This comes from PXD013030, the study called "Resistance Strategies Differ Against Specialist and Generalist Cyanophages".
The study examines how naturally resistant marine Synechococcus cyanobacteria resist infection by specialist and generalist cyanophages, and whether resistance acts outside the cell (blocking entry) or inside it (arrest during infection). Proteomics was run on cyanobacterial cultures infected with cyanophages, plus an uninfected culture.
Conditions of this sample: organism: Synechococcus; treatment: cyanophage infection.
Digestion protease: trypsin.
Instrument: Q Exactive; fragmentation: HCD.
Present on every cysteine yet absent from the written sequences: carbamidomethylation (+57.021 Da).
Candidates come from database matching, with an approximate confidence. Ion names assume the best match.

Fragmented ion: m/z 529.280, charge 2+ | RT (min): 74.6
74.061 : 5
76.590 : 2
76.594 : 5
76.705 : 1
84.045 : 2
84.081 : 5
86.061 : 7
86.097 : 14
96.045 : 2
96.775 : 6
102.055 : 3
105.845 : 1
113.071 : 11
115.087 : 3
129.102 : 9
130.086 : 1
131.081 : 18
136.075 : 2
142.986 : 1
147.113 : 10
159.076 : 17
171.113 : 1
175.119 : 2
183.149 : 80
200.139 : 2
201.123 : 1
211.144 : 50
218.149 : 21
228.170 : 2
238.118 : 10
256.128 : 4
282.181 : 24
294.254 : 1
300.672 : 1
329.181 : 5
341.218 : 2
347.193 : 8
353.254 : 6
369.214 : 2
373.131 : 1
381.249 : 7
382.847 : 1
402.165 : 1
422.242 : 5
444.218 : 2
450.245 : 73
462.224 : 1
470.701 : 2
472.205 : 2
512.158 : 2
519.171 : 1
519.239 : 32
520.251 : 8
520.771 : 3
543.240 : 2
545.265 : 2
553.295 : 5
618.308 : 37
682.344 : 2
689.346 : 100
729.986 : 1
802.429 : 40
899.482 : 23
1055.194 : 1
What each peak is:
147.113	y1 +K
218.149	y2 +A
347.193	y3 +E
519.239	y5 +GD
618.308	y6 +V
689.346	y7 +A
802.429	y8 +L
899.482	y9 +P
450.245	y9^2
159.076	b2 +GT
256.128	b3 +P
369.214	b4 +L
129.102	y1-18
130.086	y1-17
200.139	y2-18
201.123	y2-17
329.181	y3-18
238.118	b3-18
422.242	b5-18
131.081	a2
341.218	a4
520.771	prec-17^2
171.113	internal AV
183.149	internal PL-28
211.144	internal PL
282.181	internal PLA
381.249	internal PLAV
553.295	internal PLAVGD
74.061	imm T
84.045	imm E-18
84.081	imm K-17
86.097	imm L/I
102.055	imm E
Putative peptide: GTPLAVGDEAK (prob. 99%)
Modifications: none
Chemical formula: C45H76N12O17
Explained intensity: 88%
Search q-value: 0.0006
Observed mass: 1056.545 Da